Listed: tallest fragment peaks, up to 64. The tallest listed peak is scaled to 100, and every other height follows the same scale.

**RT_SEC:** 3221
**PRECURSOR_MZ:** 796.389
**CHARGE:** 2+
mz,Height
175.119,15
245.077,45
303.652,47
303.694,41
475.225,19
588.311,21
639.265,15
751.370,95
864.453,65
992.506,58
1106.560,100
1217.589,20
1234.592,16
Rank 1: EDLQNGAIYINGER
P(correct): 99%
Calculated mass: 1590.7638 Da; Source protein: Tyrosine--tRNA ligase (tyrS, Q8DS44); Location: 372-385; Taxon: Streptococcus mutans; Neutral mass: 1590.763 Da; Residues whose order the peaks leave open: E1-D2, L3-Q4, G6-A7, N11-E13
Fragment matches:
175.119,y1
245.077,b2
475.225,y4
588.311,y5
639.265,b6-H2O
751.370,y6
864.453,y7
992.506,y9
1106.560,y10
1217.589,y11-NH3

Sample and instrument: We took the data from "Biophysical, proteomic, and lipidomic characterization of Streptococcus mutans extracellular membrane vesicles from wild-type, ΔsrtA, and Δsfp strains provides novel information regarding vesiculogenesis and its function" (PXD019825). This one is from Streptococcus mutans serotype C. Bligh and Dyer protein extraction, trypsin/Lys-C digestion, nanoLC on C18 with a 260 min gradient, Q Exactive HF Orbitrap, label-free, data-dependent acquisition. Recorded for this sample: material: cytoplasmic membrane; medium: Terleckyj defined medium; genotype: wild type. Proteins were cut into peptides with trypsin. Instrument = Q Exactive HF.